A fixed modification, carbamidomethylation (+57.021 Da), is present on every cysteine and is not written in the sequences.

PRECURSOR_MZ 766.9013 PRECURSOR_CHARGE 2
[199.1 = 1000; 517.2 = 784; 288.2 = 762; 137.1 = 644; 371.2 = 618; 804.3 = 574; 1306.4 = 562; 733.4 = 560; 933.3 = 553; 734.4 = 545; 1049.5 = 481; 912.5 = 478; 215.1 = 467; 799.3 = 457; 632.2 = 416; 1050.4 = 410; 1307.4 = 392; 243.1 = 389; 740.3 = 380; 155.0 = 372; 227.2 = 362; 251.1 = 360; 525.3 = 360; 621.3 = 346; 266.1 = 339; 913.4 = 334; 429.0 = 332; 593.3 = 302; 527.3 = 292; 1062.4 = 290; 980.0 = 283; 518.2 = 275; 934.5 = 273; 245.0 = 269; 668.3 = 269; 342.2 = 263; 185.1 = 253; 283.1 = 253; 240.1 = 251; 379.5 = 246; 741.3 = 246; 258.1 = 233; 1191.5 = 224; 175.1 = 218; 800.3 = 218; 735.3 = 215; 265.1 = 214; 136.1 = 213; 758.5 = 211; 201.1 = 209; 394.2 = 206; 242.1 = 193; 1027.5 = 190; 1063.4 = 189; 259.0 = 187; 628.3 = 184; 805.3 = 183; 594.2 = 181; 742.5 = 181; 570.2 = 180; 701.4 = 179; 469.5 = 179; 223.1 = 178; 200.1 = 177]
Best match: LEQLHIMQEQQK(+8.01) (very strong, 99%)
Elemental formula: C59[13C]6H109N17[15N]2O21S
Monoisotopic mass: 1531.7908 Da
Precursor mass error: -1.8 ppm
Share of listed intensity explained: 31%
Backbone bonds with an ion: 8 of 11
Protein match: SCY1-like protein 2 (SCYL2, Q6P3W7)
Taxon: Homo sapiens
Ion assignments: y1-H2O+ at 137.1, b3+ at 371.2, y8+ at 1049.5, y7+ at 912.5, a2+ at 215.1, y6+ at 799.3, b2+ at 243.1, y1+ at 155.0, y8++ at 525.3, b5+ at 621.3, y7+ iso1 at 913.4, a5+ at 593.3, y5+ at 668.3, y2+ at 283.1, y6+ iso1 at 800.3, y2-H2O+ at 265.1, y3-NH3+ at 394.2, y11-H2O++ at 701.4

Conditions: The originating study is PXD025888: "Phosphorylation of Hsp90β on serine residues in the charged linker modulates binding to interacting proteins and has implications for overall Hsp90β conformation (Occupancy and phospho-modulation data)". Sample source (organism): Homo sapiens. Data were collected on Orbitrap Fusion. Fragments were measured at unit resolution, so match them within 0.5 m/z.